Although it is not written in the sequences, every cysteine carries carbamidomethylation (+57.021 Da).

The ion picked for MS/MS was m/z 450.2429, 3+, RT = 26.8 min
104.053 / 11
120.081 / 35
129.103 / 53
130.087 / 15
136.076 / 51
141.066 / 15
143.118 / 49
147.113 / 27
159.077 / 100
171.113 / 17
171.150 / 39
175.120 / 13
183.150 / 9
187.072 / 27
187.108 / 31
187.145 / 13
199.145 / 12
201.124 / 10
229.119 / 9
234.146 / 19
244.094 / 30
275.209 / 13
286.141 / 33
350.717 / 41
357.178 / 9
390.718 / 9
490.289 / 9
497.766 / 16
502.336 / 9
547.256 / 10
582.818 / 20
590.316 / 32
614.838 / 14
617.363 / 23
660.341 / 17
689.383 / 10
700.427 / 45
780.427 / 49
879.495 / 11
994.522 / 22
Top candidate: MTKADIVNEISK (very likely)
Mods: none | Monoisotopic mass: 1347.7068 Da | Mass error: +0.1 ppm | Explained intensity: 20% | Observed mass: 1347.707 Da
Explained peaks: 129.10 y1-H2O | 590.32 y5 | 147.11 y1 | 234.15 y2 | 660.34 b6 | 130.09 y1-NH3 | 104.05 imm. M | 547.26 b5 | 689.38 y6
Apparently also in the isolation window: DAGLDVYDQVKK [z=3] - 187.07 b2 | 244.09 b3 | 275.21 y2 | 357.18 b4 | 502.34 y4 | 617.36 y5 | 780.43 y6 | 879.50 y7 | 994.52 y8

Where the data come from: Conditions of this sample: organism: mouse cecal microbiota; treatment: 100% U-13C glucose labelling; medium: deoxygenated M9 medium with 0.3 g/L sodium thioglycolate; setting: anaerobic incubation. The enzyme used for digestion was trypsin. Acquisition: HCD on Orbitrap Fusion Lumos.